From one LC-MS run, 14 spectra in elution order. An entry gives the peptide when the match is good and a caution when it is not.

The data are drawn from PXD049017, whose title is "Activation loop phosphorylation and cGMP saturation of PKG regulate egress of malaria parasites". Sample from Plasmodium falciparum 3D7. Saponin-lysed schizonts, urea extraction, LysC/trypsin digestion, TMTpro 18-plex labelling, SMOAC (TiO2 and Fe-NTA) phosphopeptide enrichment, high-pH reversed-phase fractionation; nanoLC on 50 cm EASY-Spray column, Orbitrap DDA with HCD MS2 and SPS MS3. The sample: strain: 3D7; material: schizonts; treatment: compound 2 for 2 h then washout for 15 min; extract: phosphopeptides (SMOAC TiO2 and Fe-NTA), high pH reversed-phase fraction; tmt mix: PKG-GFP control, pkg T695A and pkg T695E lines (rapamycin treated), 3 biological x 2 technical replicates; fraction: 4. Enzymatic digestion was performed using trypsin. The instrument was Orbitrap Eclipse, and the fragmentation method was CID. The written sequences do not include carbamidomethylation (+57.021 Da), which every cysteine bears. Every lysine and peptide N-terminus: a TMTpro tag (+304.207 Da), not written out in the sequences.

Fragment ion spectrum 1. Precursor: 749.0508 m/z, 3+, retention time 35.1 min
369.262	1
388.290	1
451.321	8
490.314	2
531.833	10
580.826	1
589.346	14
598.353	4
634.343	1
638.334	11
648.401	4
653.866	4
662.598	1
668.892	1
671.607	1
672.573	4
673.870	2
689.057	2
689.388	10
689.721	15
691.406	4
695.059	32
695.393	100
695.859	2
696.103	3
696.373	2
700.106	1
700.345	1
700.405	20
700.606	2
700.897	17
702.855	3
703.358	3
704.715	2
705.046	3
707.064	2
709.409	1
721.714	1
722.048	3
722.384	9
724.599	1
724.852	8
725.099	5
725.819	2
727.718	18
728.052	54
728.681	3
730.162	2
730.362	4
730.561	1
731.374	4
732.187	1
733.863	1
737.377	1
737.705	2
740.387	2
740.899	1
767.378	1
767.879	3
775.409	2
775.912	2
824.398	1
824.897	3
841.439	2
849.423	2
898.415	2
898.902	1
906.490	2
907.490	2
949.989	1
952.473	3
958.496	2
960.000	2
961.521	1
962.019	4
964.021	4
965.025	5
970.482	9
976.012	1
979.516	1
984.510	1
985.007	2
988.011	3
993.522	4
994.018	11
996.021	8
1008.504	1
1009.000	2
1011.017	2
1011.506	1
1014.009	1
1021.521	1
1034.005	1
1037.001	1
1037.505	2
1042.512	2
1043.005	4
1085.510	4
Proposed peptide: KNQT[+79.9663]DEENM[+15.9949]K
Estimated confidence: very high
Lower-ranked matches: -
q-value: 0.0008
Peak assignments: b1²⁺ = 369.26, y1 = 451.32, b3²⁺ = 490.31, b4-H3PO4²⁺ = 531.83, b4²⁺ = 580.83, b5-H3PO4²⁺ = 589.35, y2 = 598.35, b5²⁺ = 638.33, y3-CH4SO = 648.40, b6-H3PO4²⁺ = 653.87, b6²⁺ = 702.86, b6²⁺ 13C = 703.36, parent-CH4SO³⁺ = 727.72, b7²⁺ = 767.38, b8-H3PO4²⁺ = 775.41, b8-H3PO4²⁺ 13C = 775.91, b8²⁺ = 824.40, b8²⁺ 13C = 824.90, y4 = 841.44, y5-CH4SO = 906.49, y5-H2O = 952.47, y5 = 970.48, y6 = 1085.51

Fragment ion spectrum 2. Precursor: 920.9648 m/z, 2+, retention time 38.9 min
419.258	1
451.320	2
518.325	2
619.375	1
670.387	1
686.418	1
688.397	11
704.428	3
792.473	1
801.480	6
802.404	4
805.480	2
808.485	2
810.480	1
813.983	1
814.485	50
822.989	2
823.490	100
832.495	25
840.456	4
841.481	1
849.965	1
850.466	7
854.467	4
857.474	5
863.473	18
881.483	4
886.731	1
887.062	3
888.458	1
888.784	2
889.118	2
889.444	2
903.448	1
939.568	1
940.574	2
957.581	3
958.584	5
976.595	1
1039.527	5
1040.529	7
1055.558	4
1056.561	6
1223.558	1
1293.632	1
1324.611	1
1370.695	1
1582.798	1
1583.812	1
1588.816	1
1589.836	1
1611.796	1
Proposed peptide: NVTS[+79.9663]PRPSS[+79.9663]K
Estimated confidence: low
Lower-ranked matches: NVTS[+79.9663]PRPS[+79.9663]SK [very low]
The peaks do not settle the modification site.
Peak assignments for the first candidate: b1 = 419.26, y1 = 451.32, b2 = 518.33, b3 = 619.38, b4-H3PO4 = 688.40, y4-H3PO4 = 704.43, y4 = 802.40, y6-H3PO4 = 957.58, b6 = 1039.53, y6 = 1055.56

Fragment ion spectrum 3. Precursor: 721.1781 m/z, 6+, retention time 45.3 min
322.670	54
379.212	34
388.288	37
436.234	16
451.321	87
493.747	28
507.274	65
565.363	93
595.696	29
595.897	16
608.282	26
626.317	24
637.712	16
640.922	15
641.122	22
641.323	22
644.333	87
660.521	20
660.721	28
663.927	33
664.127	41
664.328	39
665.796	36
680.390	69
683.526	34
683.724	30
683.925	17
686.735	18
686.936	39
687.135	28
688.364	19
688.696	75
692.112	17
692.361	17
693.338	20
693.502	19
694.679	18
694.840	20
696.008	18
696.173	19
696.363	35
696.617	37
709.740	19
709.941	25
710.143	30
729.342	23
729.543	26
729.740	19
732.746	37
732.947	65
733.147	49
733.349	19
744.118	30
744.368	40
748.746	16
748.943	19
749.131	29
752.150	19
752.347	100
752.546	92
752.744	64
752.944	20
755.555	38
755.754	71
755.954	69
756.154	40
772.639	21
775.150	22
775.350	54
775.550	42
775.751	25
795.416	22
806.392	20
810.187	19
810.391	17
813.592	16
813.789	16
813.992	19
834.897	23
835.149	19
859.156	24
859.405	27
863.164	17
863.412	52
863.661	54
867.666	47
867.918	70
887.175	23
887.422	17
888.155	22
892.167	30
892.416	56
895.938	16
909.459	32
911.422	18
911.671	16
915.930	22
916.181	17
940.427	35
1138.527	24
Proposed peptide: SDHINDNDDNKNDNKS[+79.9663]DHINDNDDNK
Estimated confidence: very high
Lower-ranked matches: -
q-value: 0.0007
Peak assignments: b3²⁺ = 322.67, b4²⁺ = 379.21, b5²⁺ = 436.23, y1 = 451.32, b6²⁺ = 493.75, b2 = 507.27, y2 = 565.36, b8²⁺ = 608.28, y8²⁺ = 626.32, b3 = 644.33, b12³⁺ = 664.33, b9²⁺ = 665.80, y3 = 680.39, y9²⁺ = 694.84, y10²⁺ = 752.35, y4 = 795.42, y5 = 909.46, y7 = 1138.53

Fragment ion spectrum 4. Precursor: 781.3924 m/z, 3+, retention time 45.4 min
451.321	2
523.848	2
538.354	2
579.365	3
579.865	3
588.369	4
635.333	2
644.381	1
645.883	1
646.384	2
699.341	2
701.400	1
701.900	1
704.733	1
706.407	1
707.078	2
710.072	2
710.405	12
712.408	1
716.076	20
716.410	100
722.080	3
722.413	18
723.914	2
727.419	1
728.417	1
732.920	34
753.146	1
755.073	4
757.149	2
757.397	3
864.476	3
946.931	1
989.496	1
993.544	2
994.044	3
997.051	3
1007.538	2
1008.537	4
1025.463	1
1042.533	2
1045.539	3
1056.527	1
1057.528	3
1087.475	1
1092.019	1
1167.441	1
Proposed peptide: RNS[+79.9663]T[+79.9663]EDEYKK
Estimated confidence: high
Lower-ranked matches: -
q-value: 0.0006
Peak assignments: y1 = 451.32, y3²⁺ = 523.85, y4-H2O²⁺ = 579.37, y4-H2O²⁺ 13C = 579.87, y4²⁺ = 588.37, b3-H3PO4 = 644.38, y5²⁺ = 645.88, y6-H2O²⁺ = 701.40, y6-H2O²⁺ 13C = 701.90, y6²⁺ = 710.41, b6 = 1167.44

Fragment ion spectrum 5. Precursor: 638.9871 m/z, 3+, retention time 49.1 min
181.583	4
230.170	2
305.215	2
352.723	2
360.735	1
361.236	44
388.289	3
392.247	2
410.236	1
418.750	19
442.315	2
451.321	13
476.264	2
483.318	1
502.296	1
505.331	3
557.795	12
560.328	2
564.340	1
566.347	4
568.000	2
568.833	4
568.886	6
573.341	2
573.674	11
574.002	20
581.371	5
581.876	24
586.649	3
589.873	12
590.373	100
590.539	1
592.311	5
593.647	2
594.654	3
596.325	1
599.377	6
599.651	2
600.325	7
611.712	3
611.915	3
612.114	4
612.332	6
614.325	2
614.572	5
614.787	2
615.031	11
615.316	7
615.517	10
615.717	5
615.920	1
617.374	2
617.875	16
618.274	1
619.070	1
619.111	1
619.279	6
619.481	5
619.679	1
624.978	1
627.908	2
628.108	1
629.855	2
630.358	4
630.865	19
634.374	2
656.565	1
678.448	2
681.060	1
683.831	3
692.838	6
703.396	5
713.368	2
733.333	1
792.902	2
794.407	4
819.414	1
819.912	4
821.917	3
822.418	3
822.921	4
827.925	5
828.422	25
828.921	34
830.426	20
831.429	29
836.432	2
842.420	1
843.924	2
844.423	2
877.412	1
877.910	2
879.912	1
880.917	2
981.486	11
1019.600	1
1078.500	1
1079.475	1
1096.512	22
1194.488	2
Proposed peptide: SIES[+79.9663]YDDNRK
Estimated confidence: very high
Lower-ranked matches: -
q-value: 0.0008
Peak assignments: tag ion = 305.22, y3-NH3²⁺ = 352.72, y3²⁺ = 361.24, b1 = 392.25, y4-NH3²⁺ = 410.24, y4²⁺ = 418.75, y1 = 451.32, y5²⁺ = 476.26, b2 = 505.33, y6²⁺ = 557.80, y7-H3PO4²⁺ = 592.31, b3 = 634.37, b9-H3PO4²⁺ = 683.83, b4-H3PO4 = 703.40, y9-H3PO4²⁺ = 713.37, b6-H3PO4 = 981.49, b7-H3PO4 = 1096.51, b7 = 1194.49

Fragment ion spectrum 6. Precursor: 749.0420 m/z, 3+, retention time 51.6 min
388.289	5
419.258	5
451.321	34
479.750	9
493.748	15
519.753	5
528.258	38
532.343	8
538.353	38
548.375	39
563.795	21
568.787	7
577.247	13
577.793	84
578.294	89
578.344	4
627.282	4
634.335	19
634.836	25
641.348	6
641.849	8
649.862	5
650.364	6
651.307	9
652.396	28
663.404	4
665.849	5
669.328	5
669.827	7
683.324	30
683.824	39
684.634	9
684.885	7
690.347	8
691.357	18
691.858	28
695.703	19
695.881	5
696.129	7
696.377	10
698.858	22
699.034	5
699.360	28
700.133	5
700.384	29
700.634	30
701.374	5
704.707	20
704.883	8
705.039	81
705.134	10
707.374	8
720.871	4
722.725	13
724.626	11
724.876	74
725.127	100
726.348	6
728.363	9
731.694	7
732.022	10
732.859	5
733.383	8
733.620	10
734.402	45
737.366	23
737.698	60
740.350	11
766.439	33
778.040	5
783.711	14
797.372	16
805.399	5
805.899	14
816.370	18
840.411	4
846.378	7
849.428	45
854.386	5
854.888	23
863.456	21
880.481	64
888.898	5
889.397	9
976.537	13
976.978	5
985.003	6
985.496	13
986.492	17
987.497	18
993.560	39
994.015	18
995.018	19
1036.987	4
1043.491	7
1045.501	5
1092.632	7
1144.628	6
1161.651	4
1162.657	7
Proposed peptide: NISDDHS[+79.9663]VLNNNSK
Estimated confidence: very high
Lower-ranked matches: -
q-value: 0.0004
Peak assignments: b1 = 419.26, y1 = 451.32, b6²⁺ = 493.75, b7-H3PO4²⁺ = 528.26, b2 = 532.34, y2 = 538.35, b7²⁺ = 577.25, b8-H3PO4²⁺ = 577.79, b8-H3PO4²⁺ 13C = 578.29, b9-H3PO4²⁺ = 634.34, b9-H3PO4²⁺ 13C = 634.84, y9-H3PO4²⁺ = 649.86, y9-H3PO4²⁺ 13C = 650.36, y3 = 652.40, b9²⁺ = 683.32, b9²⁺ 13C = 683.82, b10-H3PO4²⁺ = 691.36, b10-H3PO4²⁺ 13C = 691.86, y10-H3PO4²⁺ = 707.37, b4 = 734.40, b10²⁺ = 740.35, y4 = 766.44, b11²⁺ = 797.37, b12-H3PO4²⁺ = 805.40, b5 = 849.43, b12²⁺ = 854.39, y5-NH3 = 863.46, y5 = 880.48, b13-H2O²⁺ = 888.90, b13-NH3²⁺ = 889.40, y6-NH3 = 976.54, b6 = 986.49, b6 13C = 987.50, y6 = 993.56, y7 = 1092.63, y8-H3PO4 = 1161.65

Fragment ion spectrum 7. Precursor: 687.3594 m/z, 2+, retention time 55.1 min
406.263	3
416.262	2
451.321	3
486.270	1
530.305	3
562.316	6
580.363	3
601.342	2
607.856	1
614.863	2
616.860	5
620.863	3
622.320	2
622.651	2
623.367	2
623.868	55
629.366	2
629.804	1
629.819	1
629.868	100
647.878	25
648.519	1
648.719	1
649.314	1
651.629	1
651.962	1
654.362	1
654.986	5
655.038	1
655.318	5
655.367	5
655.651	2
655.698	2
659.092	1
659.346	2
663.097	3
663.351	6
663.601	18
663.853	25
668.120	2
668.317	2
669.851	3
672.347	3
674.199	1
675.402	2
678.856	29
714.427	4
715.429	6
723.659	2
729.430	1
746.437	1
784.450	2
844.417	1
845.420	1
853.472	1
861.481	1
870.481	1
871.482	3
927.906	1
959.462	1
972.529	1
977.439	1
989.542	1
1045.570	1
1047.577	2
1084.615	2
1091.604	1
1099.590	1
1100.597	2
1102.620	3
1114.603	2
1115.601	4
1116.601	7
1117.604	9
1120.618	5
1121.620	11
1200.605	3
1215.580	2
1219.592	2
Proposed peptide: TSS[+79.9663]LANQIR
Estimated confidence: low
Lower-ranked matches: TS[+79.9663]SLANQIR [very low]
The peaks do not settle the modification site.
Peak assignments for the first candidate: b1 = 406.26, y3 = 416.26, y4 = 530.31, b3-H3PO4 = 562.32, y5 = 601.34, b4-H3PO4 = 675.40, y6 = 714.43, b5-H3PO4 = 746.44, b5 = 844.42, b5 13C = 845.42, y8-H3PO4 = 870.48

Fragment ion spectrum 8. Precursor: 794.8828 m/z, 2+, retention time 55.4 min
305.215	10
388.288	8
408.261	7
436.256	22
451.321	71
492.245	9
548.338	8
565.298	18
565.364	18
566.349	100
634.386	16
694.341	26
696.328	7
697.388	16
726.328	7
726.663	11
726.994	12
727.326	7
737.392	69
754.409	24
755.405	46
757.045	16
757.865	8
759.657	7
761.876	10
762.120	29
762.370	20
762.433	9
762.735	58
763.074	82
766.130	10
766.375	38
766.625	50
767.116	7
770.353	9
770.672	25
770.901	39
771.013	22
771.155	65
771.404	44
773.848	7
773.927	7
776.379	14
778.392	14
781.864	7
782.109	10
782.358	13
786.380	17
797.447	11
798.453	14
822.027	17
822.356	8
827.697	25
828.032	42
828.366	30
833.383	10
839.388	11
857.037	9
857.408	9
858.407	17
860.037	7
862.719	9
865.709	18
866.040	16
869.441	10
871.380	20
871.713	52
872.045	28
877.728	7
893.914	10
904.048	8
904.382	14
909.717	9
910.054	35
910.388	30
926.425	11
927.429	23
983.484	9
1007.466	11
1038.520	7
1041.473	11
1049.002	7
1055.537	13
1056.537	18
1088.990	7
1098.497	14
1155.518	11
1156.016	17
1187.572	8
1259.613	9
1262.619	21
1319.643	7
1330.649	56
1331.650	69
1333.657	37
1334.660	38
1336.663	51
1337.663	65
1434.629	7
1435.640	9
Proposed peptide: MEEYS[+79.9663]NK
Estimated confidence: high
Lower-ranked matches: -
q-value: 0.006
Peak assignments: tag ion = 305.22, a1 = 408.26, b1 = 436.26, y1 = 451.32, y2-NH3 = 548.34, b2 = 565.30, y2 = 565.36, y3-H3PO4 = 634.39, b3 = 694.34, y4-H3PO4 = 797.45, b4-H2O = 839.39, b4 = 857.41, b5-H3PO4 = 926.43, y6-H3PO4 = 1055.54

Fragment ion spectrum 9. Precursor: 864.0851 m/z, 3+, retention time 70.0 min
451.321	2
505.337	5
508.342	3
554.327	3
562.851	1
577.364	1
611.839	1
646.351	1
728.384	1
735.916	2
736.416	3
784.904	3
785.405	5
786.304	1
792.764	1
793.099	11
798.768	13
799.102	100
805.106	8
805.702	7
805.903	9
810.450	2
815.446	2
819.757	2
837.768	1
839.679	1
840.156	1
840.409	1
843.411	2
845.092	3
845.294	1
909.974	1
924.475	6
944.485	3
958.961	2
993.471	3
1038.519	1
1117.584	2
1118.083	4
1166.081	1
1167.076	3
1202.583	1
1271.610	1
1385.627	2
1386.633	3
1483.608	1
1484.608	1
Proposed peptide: NINYDNYS[+79.9663]DKS[+79.9663]GK
Estimated confidence: high
Lower-ranked matches: -
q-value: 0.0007
Peak assignments: y1 = 451.32, y4-H3PO4²⁺ = 505.34, y2 = 508.34, y4²⁺ = 554.33, y5-H3PO4²⁺ = 562.85, y3-H3PO4 = 577.36, y5²⁺ = 611.84, y6-H3PO4²⁺ = 646.35, y8-H3PO4²⁺ = 784.90, y8-H3PO4²⁺ 13C = 785.41, b5 = 924.48, b6 = 1038.52, b9-H3PO4 = 1385.63, b9-H3PO4 13C = 1386.63, b9 = 1483.61, b9 13C = 1484.61

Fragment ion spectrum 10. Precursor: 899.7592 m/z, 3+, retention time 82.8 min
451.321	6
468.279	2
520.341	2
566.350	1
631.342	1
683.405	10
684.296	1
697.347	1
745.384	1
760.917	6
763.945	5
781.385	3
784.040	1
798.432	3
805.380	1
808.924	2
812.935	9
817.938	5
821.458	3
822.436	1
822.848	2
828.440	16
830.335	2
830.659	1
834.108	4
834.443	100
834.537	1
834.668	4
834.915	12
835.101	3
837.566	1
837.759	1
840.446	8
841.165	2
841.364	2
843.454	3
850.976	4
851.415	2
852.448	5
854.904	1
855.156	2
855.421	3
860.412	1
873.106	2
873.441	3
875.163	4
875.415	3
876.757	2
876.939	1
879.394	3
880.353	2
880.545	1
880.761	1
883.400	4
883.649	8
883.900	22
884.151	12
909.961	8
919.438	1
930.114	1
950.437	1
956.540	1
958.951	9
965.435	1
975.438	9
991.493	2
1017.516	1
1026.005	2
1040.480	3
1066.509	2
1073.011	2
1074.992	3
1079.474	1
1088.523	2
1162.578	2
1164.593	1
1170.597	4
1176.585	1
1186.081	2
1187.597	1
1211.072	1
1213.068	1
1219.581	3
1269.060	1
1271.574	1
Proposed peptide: YYNDDLKNS[+79.9663]DYS[+79.9663]K
Estimated confidence: very high
Lower-ranked matches: -
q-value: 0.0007
Peak assignments: y1 = 451.32, b1 = 468.28, y2-H3PO4 = 520.34, b2 = 631.34, y3-H3PO4 = 683.41, b3 = 745.38, b7²⁺ = 760.92, y3 = 781.39, y4-H3PO4 = 798.43, y7²⁺ = 805.38, y8-H3PO4²⁺ = 812.94, b8²⁺ = 817.94, b9-H3PO4²⁺ = 852.45, b4 = 860.41, b10-H3PO4²⁺ = 909.96, y9²⁺ = 919.44, b10-NH3²⁺ = 950.44, b10²⁺ = 958.95, y5-H3PO4 = 965.44, b5 = 975.44, b11-H3PO4²⁺ = 991.49, b11²⁺ = 1040.48, y12-H3PO4²⁺ = 1066.51, b12-H3PO4²⁺ = 1074.99, y6-H3PO4 = 1079.47, b6 = 1088.52

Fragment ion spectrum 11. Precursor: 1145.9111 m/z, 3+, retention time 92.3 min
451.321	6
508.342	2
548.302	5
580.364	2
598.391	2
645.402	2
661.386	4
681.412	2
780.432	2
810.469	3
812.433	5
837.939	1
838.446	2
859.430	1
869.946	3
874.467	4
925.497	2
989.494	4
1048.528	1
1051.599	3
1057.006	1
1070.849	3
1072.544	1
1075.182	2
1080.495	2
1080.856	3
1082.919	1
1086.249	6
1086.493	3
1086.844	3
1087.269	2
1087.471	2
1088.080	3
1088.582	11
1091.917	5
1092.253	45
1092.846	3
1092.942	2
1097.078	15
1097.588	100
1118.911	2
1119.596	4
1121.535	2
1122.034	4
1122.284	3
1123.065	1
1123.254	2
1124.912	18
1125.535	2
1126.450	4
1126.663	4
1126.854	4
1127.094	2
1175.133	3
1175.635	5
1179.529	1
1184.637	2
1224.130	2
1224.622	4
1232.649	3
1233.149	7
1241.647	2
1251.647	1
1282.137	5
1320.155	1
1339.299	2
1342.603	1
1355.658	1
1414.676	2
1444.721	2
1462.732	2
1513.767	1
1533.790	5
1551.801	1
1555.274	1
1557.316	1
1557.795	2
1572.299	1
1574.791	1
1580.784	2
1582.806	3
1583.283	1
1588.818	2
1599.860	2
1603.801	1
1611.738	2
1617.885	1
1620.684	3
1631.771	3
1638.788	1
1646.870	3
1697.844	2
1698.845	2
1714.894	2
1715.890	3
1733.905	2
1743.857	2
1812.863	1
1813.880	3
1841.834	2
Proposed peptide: VRSAS[+79.9663]AAAILEEDDSKDDM[+15.9949]EFK
Estimated confidence: low
Lower-ranked matches: VRS[+79.9663]ASAAAILEEDDSKDDM[+15.9949]EFK [low]
The peaks do not settle the modification site.
Peak assignments for the first candidate: y1 = 451.32, y2 = 598.39, y8-CH4SO²⁺ = 780.43, y4-CH4SO = 810.47, y8²⁺ = 812.43, y9²⁺ = 869.95, y4 = 874.47, y5-CH4SO = 925.50, y5 = 989.49, b17-H3PO4²⁺ = 1175.13, b17-H3PO4²⁺ 13C = 1175.64, b17²⁺ = 1224.13, b17²⁺ 13C = 1224.62, b18-H3PO4²⁺ = 1232.65, b18-H3PO4²⁺ 13C = 1233.15, b12 = 1582.81, b13-H3PO4 = 1599.86, b13 = 1697.84, b13 13C = 1698.85, b14-H3PO4 = 1714.89, b14-H3PO4 13C = 1715.89, b14 = 1812.86, b14 13C = 1813.88

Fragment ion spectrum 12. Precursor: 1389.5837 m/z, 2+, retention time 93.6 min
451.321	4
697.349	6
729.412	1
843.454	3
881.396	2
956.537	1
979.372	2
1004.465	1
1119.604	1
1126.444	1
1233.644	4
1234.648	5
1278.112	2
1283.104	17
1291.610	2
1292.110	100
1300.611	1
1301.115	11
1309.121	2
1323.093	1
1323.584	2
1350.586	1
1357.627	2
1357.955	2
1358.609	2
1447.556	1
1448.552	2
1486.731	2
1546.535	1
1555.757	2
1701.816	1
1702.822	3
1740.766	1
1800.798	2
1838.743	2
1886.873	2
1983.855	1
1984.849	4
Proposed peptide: YNDS[+79.9663]DFS[+79.9663]HDNYINYDK
Estimated confidence: high
Lower-ranked matches: -
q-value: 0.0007
Peak assignments: y1 = 451.32, b3 = 697.35, y3 = 729.41, y4 = 843.45, b5-H3PO4 = 881.40, y5 = 956.54, b5 = 979.37, y6 = 1119.60, b6 = 1126.44, y7 = 1233.64, y7 13C = 1234.65, b9-H3PO4 = 1447.56, b9-H3PO4 13C = 1448.55, y11-H3PO4 = 1701.82, y13-H3PO4 = 1983.86

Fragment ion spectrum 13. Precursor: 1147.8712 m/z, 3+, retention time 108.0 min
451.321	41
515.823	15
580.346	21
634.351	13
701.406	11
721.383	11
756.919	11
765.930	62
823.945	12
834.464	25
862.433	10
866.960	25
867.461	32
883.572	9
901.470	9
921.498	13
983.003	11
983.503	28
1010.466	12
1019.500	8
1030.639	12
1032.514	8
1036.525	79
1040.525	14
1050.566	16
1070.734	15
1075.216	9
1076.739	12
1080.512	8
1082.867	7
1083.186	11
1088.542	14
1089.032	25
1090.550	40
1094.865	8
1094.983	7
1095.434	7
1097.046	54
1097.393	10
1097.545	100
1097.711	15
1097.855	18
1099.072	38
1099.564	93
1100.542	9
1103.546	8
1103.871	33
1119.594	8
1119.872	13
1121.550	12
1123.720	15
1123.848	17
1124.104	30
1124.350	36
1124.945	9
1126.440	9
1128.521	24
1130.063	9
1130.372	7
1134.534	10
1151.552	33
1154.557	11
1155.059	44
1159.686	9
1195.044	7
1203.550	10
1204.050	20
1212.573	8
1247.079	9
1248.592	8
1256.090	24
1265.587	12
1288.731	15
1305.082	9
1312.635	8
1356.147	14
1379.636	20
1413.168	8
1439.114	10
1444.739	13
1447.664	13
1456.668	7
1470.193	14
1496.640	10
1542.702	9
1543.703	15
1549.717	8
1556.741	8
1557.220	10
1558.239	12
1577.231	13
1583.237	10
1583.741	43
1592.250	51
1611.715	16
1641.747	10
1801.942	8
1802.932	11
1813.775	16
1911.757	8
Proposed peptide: TNNSLSDDNNYS[+79.9663]SDELEEFYLRK
Estimated confidence: high
Lower-ranked matches: TNNSLSDDNNYSS[+79.9663]DELEEFYLRK [very low]
The peaks do not settle the modification site.
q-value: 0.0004
Peak assignments for the first candidate: y1 = 451.32, y5²⁺ = 515.82, y6²⁺ = 580.35, b3 = 634.35, y8²⁺ = 701.41, b4 = 721.38, y9-H2O²⁺ = 756.92, y9²⁺ = 765.93, b5 = 834.46, y11²⁺ = 866.96, y11²⁺ 13C = 867.46, y4 = 883.57, y12-H3PO4²⁺ = 901.47, b6 = 921.50, y13-H3PO4²⁺ = 983.00, b7-NH3 = 1019.50, y5 = 1030.64, b7 = 1036.53, y15-H3PO4²⁺ = 1097.05, y15-H3PO4²⁺ 13C = 1097.55, b8-NH3 = 1134.53, b8 = 1151.55, y16-H3PO4²⁺ = 1154.56, y6 = 1159.69, y16-NH3²⁺ = 1195.04, y16²⁺ = 1203.55, y16²⁺ 13C = 1204.05, b9 = 1265.59, y7 = 1288.73, b10 = 1379.64, b11 = 1542.70, b11 13C = 1543.70, b12-H3PO4 = 1611.72, y12-H3PO4 = 1801.94, y12-H3PO4 13C = 1802.93, b14-H3PO4 = 1813.78, b14 = 1911.76

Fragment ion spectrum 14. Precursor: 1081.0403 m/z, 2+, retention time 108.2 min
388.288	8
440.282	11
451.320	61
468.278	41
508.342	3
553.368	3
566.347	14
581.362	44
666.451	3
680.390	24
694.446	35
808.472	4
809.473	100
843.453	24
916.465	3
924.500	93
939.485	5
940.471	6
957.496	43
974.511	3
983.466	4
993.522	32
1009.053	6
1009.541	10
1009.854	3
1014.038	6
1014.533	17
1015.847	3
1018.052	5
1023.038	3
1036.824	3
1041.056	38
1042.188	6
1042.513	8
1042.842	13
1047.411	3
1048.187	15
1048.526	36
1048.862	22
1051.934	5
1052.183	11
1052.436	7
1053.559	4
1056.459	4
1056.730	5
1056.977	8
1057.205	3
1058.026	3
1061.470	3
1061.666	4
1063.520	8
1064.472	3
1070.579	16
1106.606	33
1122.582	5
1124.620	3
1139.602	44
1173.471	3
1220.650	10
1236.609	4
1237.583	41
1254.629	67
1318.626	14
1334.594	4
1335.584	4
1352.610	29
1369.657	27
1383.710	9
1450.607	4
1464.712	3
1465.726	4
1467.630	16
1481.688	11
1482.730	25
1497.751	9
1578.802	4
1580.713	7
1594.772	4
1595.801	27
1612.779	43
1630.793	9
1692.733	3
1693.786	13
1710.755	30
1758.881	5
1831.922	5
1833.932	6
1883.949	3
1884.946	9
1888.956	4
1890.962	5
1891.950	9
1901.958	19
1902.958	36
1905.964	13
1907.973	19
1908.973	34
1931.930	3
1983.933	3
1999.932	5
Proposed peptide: YLLDDS[+79.9663]INYNDK
Estimated confidence: very high
Lower-ranked matches: -
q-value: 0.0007
Peak assignments: a1 = 440.28, y1 = 451.32, b1 = 468.28, a2 = 553.37, y2 = 566.35, b2 = 581.36, a3 = 666.45, y3 = 680.39, b3 = 694.45, b4 = 809.47, y4 = 843.45, b5 = 924.50, y5-H2O = 939.49, y5-NH3 = 940.47, y5 = 957.50, b6-H3PO4 = 993.52, y6-NH3 = 1053.56, y6 = 1070.58, b7-H3PO4 = 1106.61, y7-H3PO4 = 1139.60, b8-H3PO4 = 1220.65, y7 = 1237.58, y8-H3PO4 = 1254.63, b8 = 1318.63, y8-H2O = 1334.59, y8-NH3 = 1335.58, y8 = 1352.61, y9-H3PO4 = 1369.66, b9-H3PO4 = 1383.71, y9-NH3 = 1450.61, y9 = 1467.63, b9 = 1481.69, y10-H3PO4 = 1482.73, b10-H3PO4 = 1497.75, y10 = 1580.71, b11-H3PO4 = 1612.78, b11-H2O = 1692.73, y11 = 1693.79, b11 = 1710.76